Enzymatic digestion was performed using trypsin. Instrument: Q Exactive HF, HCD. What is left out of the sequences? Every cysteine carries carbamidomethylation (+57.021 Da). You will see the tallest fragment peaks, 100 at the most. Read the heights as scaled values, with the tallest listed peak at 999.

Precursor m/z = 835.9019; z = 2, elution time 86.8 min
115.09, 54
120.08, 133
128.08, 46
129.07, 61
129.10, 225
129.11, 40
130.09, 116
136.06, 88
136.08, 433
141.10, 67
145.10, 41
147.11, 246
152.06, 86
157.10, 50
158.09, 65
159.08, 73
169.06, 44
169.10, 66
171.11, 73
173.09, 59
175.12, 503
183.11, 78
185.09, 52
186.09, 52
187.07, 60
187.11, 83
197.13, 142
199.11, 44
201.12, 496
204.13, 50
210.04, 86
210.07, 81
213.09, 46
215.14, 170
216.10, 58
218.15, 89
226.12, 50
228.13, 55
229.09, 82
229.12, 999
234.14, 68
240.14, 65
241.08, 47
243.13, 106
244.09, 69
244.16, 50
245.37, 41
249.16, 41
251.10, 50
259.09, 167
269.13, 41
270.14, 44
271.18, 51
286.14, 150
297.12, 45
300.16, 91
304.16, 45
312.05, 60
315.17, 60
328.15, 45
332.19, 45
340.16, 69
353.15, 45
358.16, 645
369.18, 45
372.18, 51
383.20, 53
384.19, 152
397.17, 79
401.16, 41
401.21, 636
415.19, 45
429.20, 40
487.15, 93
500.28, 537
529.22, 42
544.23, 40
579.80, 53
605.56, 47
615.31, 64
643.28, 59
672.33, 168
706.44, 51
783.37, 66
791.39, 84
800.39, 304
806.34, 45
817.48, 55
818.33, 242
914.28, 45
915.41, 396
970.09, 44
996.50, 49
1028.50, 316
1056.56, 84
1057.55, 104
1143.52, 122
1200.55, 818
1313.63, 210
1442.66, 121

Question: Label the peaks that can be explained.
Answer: y1 = 175.12; y2 = 304.16; y3 = 401.21; y4 = 500.28; y5 = 615.31; y6 = 672.33; y7 = 800.39; y8 = 915.41; y9 = 1028.50; y10 = 1143.52; y11 = 1200.55; y12 = 1313.63; y13 = 1442.66; b2 = 229.12; b3 = 358.16; y1-NH3 = 158.09; y3-H2O = 383.20; y3-NH3 = 384.19; y7-NH3 = 783.37; b3-H2O = 340.16; a2 = 201.12; int IG = 171.11; int QG = 186.09; int VP = 197.13; int EI-CO = 215.14; int DQ-CO = 216.10; int EE-H2O = 241.08; int EI = 243.13; int DQ = 244.09; int EE = 259.09; int IGD = 286.14; int EIG = 300.16; int GDVP = 369.18; int EEI = 372.18; int GDLD = 401.16; int EIGD = 415.19; int EEIG = 429.20

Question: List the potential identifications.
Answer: VEEIGDLDQGDVPER
Match confidence: very strong, 99%